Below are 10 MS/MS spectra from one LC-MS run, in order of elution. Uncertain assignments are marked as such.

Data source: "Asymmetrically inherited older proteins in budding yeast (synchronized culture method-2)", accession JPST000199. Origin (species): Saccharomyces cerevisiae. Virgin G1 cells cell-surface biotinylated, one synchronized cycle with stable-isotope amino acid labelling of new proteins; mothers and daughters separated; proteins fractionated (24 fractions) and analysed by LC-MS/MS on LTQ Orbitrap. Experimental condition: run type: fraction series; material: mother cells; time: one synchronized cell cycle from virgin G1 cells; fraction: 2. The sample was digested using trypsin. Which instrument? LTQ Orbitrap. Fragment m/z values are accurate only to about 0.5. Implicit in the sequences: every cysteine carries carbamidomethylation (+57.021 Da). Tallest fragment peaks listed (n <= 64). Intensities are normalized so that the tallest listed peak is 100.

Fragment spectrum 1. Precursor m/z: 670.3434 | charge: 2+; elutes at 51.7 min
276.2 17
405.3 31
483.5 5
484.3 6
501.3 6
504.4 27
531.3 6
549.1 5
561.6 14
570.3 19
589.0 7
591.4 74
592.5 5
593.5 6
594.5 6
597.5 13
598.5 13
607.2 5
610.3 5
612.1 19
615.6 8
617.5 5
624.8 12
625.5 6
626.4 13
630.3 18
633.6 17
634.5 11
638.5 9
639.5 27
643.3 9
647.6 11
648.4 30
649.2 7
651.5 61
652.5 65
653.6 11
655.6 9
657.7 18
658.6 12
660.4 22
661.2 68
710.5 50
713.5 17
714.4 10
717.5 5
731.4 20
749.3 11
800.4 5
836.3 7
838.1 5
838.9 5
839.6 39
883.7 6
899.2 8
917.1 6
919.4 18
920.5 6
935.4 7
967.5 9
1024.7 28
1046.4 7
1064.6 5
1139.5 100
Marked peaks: 276.2 [y2] | 660.4 [y5] | 1139.5 [y10] | 570.3 [y10(2+)] | 967.5 [b9] | 1064.6 [b10] | 643.3 [y5-17] | 800.4 [y7-18] | 504.4 [b5-18] | 1046.4 [b10-18] | 661.2 [precursor-18(2+)]
Sequence: LSSFSASMRPTR
Posterior probability: 90%
Runners-up: none
Chemical formula: C56H94N18O18S | Calculated monoisotopic mass: 1338.6714 Da | Backbone bonds with an ion: 4 of 11 | Stretches of unproven order: L1-S2, S3-S7, M8-R9, T11-R12

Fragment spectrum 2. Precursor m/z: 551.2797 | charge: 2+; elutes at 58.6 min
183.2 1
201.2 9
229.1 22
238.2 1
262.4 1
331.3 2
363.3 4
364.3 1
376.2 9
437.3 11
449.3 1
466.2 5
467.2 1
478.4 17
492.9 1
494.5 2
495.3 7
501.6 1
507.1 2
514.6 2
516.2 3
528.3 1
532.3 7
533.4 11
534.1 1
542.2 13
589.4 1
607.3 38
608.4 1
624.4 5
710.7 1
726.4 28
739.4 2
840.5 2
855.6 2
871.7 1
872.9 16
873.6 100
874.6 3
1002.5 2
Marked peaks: -
Sequence: unassigned

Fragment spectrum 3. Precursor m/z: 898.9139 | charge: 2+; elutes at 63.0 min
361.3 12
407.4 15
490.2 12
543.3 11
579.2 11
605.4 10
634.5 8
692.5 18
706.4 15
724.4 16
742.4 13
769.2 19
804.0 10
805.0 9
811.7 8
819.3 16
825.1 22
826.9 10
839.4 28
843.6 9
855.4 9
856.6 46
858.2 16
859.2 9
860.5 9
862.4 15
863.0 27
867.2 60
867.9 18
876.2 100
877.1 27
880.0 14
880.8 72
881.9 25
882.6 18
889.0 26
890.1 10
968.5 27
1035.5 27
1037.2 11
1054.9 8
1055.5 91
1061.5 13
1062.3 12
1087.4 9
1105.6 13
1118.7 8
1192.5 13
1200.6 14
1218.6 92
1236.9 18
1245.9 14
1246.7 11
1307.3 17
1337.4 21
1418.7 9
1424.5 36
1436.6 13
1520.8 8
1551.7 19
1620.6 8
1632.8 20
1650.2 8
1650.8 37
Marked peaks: 1062.3 [y9] | 1337.4 [y12] | 1424.5 [y13] | 1105.6 [b10] | 1650.8 [b15] | 1087.4 [b10-18]
Sequence: DTRSSSTQIEVDDESK
Posterior probability: 90%
Runners-up: none
Chemical formula: C70H117N21O34 | Calculated monoisotopic mass: 1795.8072 Da | Backbone bonds with an ion: 5 of 15 | Stretches of unproven order: D1-R3, S5-T7, Q8-E10, V11-S15

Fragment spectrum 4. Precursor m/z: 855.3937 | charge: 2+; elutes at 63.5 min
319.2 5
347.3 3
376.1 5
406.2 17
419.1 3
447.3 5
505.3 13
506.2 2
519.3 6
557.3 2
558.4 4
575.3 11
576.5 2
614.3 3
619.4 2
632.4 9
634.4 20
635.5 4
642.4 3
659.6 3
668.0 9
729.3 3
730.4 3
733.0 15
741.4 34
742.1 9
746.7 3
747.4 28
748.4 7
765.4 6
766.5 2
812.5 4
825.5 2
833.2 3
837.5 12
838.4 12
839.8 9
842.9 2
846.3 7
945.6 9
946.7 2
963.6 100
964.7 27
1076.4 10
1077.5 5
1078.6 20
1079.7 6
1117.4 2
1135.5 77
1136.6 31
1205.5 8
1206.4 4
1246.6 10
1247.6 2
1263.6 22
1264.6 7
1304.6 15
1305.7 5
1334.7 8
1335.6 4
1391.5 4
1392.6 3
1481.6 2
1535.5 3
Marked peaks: 319.2 [y3] | 406.2 [y4] | 505.3 [y5] | 634.4 [y6] | 765.4 [y7] | 963.6 [y9] | 1078.6 [y10] | 1135.5 [y11] | 1263.6 [y12] | 1334.7 [y13] | 668.0 [y13(2+)] | 741.4 [y14(2+)] | 376.1 [b3] | 447.3 [b4] | 575.3 [b5] | 632.4 [b6] | 747.4 [b7] | 945.6 [b9] | 1076.4 [b10] | 1205.5 [b11] | 1304.6 [b12] | 1246.6 [y12-17] | 557.3 [b5-18] | 558.4 [b5-17] | 614.3 [b6-18] | 729.3 [b7-18] | 730.4 [b7-17] | 506.2 [y5 13C] | 576.5 [b5 13C] | 635.5 [y6 13C] | 766.5 [y7 13C] | 946.7 [b9 13C] | 964.7 [y9 13C] | 1077.5 [b10 13C] | 1079.7 [y10 13C] | 1136.6 [y11 13C] | 1206.4 [b11 13C] | 1247.6 [y12-17 13C] | 1264.6 [y12 13C] | 1305.7 [b12 13C] | 1335.6 [y13 13C]
Sequence: VEFAQGDPTMEVSGSR
Posterior probability: 99%
Runners-up: none
Chemical formula: C71H112N20O27S | Calculated monoisotopic mass: 1708.7726 Da | Backbone bonds with an ion: 11 of 15 | Stretches of unproven order: V1-E2, P8-T9, G14-R16

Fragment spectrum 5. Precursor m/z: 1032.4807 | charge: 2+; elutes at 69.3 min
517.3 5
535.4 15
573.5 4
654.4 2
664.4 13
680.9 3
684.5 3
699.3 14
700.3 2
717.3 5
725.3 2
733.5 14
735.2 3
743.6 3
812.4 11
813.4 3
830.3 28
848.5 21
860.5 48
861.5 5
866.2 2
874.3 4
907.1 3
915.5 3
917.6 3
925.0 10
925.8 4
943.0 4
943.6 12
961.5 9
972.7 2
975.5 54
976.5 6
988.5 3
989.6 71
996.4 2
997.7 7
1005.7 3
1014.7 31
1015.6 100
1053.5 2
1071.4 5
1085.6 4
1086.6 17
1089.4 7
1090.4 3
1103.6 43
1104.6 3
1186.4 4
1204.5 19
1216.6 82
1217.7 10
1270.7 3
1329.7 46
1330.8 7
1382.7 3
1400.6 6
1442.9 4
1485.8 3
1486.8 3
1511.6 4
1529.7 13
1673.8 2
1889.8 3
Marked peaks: 664.4 [y6] | 860.5 [y8] | 975.5 [y9] | 1103.6 [y10] | 1216.6 [y11] | 1329.7 [y12] | 1442.9 [y13] | 874.3 [y16(2+)] | 735.2 [b7] | 848.5 [b8] | 961.5 [b9] | 1089.4 [b10] | 1204.5 [b11] | 1400.6 [b13] | 1673.8 [b16] | 1889.8 [b18] | 1085.6 [y10-18] | 1086.6 [y10-17] | 717.3 [b7-18] | 830.3 [b8-18] | 943.6 [b9-18] | 1382.7 [b13-18] | 535.4 [y5 or b5] | 1529.7 [b14 or y14] | 861.5 [y8 13C] | 976.5 [y9 13C] | 1090.4 [b10 13C] | 1104.6 [y10 13C] | 1217.7 [y11 13C] | 1330.8 [y12 13C]
Sequence: ESTGCSIIIQDPVEGSSER
Posterior probability: 99%
Runners-up: none
Chemical formula: C83H138N24O35S | Calculated monoisotopic mass: 2062.9477 Da | Backbone bonds with an ion: 10 of 18 | Stretches of unproven order: E1-T3, G4-S6, P12-V13, E14-S16, S17-E18

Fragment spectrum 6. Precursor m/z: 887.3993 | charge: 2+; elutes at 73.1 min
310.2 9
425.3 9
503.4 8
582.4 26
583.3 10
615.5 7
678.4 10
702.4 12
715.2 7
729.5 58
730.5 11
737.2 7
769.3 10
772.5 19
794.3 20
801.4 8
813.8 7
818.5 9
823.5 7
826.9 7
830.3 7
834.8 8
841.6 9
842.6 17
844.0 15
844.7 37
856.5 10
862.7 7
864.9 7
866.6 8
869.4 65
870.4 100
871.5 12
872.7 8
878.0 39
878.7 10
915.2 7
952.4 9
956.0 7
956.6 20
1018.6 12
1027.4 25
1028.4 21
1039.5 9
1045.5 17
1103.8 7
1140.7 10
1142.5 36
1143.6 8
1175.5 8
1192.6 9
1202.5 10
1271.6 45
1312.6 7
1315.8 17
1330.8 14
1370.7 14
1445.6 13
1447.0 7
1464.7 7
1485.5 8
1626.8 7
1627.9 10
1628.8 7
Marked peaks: 310.2 [y2] | 582.4 [y5] | 729.5 [y6] | 842.6 [y7] | 956.6 [y8] | 1142.5 [y10] | 1271.6 [y11] | 1370.7 [y12] | 503.4 [b5] | 818.5 [b8] | 1045.5 [b10] | 1192.6 [b11] | 1464.7 [b14] | 1627.9 [b15] | 615.5 [b6-17] | 801.4 [b8-17] | 915.2 [b9-17] | 1175.5 [b11-17] | 1027.4 [y9 or b10-18] | 878.0 [precursor-18(2+)] | 583.3 [y5 13C] | 730.5 [y6 13C] | 1143.6 [y10 13C] | 1628.8 [b15 13C]
Sequence: NSSDVEDANIFSNAYK
Posterior probability: 99%
Runners-up: none
Chemical formula: C75H112N20O30 | Calculated monoisotopic mass: 1772.7853 Da | Backbone bonds with an ion: 9 of 15 | Stretches of unproven order: N1-D4, D7-A8, S12-A14

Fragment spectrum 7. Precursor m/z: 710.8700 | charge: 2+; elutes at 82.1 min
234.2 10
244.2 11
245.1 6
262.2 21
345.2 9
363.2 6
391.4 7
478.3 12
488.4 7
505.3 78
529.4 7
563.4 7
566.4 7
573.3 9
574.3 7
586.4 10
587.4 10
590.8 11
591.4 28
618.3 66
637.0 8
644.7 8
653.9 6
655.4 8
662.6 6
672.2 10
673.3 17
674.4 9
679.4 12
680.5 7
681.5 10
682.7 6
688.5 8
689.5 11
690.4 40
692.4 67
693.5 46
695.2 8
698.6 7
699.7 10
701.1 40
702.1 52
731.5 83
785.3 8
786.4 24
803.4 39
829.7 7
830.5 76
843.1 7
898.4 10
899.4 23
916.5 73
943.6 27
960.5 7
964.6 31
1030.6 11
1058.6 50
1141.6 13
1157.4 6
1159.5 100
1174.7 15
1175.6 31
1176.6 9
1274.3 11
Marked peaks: 391.4 [y3] | 505.3 [y4] | 618.3 [y5] | 731.5 [y6] | 830.5 [y7] | 943.6 [y8] | 1058.6 [y9] | 1159.5 [y10] | 653.9 [y11(2+)] | 363.2 [b3] | 478.3 [b4] | 591.4 [b5] | 690.4 [b6] | 803.4 [b7] | 916.5 [b8] | 1030.6 [b9] | 345.2 [b3-18] | 573.3 [b5-18] | 673.3 [b6-17] | 785.3 [b7-18] | 786.4 [b7-17] | 234.2 [a2] | 563.4 [a5] | 244.2 [b2-18 or y2-18] | 262.2 [y2 or b2] | 1141.6 [b10-18 or y10-18] | 702.1 [precursor-18(2+)] | 674.4 [b6-17 13C]
Sequence: NFTDIVIINEDK
Posterior probability: 99%
Runners-up: none
Chemical formula: C63H101N15O22 | Calculated monoisotopic mass: 1419.7246 Da | Backbone bonds with an ion: 9 of 11 | Stretches of unproven order: E10-K12

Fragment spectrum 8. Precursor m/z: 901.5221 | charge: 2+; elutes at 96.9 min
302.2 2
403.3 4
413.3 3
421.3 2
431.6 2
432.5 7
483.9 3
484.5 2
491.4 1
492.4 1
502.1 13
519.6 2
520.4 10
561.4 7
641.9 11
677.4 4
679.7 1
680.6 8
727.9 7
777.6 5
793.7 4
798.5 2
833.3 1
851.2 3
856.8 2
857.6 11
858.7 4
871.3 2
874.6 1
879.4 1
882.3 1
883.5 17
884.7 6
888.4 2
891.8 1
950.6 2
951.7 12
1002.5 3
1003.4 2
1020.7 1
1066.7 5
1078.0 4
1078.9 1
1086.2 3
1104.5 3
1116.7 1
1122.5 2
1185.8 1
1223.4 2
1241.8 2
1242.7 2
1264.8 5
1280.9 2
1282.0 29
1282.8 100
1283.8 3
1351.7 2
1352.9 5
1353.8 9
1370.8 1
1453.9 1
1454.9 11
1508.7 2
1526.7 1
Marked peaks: -
Sequence: unidentified

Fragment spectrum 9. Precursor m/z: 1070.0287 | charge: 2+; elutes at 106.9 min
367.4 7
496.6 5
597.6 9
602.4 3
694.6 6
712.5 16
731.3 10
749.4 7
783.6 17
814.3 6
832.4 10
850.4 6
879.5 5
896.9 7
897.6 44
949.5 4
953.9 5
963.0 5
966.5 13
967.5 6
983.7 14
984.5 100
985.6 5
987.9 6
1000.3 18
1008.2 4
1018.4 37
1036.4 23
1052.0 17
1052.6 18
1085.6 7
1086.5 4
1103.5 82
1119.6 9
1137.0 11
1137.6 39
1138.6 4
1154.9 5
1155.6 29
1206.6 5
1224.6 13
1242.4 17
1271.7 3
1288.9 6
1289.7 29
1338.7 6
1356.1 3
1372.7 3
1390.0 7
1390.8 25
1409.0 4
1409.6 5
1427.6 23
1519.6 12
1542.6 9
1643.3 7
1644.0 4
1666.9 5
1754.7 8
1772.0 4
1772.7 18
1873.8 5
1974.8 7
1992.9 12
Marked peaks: 1103.5 [y10] | 1289.7 [y11] | 1390.8 [y12] | 1666.9 [y14] | 963.0 [y16(2+)] | 749.4 [b6] | 850.4 [b7] | 1036.4 [b8] | 1992.9 [b17] | 1085.6 [y10-18] | 1271.7 [y11-18] | 1372.7 [y12-18] | 953.9 [y16-18(2+)] | 602.4 [b5-18] | 731.3 [b6-18] | 832.4 [b7-18] | 1018.4 [b8-18] | 1974.8 [b17-18] | 1519.6 [y13 or b13-17]
Sequence: TIEEFETWLSNADIETLK
Posterior probability: 90%
Runners-up: none
Chemical formula: C96H147N21O34 | Calculated monoisotopic mass: 2138.0419 Da | Backbone bonds with an ion: 6 of 17 | Stretches of unproven order: T1-I2, F5-E6, L9-L17

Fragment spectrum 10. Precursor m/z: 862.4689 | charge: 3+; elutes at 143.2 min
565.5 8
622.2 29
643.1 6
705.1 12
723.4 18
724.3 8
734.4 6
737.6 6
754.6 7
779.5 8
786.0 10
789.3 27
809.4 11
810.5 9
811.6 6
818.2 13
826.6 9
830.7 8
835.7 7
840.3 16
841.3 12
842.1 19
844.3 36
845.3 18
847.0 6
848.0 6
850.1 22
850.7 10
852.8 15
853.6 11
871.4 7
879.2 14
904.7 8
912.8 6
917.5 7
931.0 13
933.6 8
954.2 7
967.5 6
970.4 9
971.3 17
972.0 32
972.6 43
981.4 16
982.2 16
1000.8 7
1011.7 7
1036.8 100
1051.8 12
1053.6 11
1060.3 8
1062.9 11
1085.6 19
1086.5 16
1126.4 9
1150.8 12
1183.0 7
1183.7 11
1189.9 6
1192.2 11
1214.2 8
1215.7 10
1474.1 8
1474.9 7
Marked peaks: 779.5 [y15(2+)] | 871.4 [y17(2+)] | 844.3 [b8] | 818.2 [b16(2+)] | 971.3 [y19(2+) or b19(2+)] | 845.3 [b8 13C]
Sequence: STTIIQTVSPPSPPLDVHATPLASR
Posterior probability: 60%
Runners-up: none